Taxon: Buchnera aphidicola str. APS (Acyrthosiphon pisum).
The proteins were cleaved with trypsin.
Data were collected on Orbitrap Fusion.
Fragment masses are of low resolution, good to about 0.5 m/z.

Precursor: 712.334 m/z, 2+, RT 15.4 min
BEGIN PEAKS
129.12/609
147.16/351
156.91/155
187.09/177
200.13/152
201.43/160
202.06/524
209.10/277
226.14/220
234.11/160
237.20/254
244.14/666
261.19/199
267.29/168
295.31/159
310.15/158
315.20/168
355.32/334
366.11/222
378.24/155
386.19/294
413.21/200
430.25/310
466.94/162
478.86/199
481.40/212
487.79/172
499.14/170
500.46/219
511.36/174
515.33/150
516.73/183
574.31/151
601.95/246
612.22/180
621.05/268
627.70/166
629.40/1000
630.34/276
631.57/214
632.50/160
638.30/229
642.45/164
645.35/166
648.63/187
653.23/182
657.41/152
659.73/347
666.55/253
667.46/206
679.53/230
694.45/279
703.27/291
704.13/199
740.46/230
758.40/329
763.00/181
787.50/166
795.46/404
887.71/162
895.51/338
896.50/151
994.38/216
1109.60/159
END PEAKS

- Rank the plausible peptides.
  1. SNIDVHEPC[Carbamidomethyl]QPK - very high

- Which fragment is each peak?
  129.12: y1-H2O
147.16: y1
202.06: b2
226.14: y2-H2O
244.14: y2
315.20: b3
413.21: b4-NH3
430.25: b4
511.36: b5-H2O
629.40: y5
630.34: y5 isotope
703.27: parent-H2O++
758.40: y6
795.46: b7
895.51: y7
896.50: y7 isotope
994.38: y8
1109.60: y9